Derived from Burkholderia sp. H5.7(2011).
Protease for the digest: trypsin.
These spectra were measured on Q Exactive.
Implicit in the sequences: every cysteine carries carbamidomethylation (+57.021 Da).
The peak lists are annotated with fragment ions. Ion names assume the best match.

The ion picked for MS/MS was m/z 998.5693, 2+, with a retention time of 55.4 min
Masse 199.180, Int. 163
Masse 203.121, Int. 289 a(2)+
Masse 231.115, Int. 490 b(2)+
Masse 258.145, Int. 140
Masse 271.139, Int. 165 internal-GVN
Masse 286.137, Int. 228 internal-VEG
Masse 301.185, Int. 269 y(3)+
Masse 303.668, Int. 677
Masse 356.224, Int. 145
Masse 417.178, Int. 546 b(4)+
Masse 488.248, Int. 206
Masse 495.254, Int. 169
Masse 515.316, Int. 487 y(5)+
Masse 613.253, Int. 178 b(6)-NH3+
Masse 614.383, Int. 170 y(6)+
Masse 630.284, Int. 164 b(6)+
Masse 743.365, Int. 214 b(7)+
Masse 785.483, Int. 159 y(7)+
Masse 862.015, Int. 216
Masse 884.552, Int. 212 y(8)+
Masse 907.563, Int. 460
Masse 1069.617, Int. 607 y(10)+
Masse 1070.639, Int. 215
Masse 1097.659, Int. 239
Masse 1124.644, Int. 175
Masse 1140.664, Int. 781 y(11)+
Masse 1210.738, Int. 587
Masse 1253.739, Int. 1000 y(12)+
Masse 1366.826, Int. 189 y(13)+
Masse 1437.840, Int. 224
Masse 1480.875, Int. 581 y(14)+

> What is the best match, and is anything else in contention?
1. MVEGVNILANAVK[Carbamyl]VTLGPK	0.90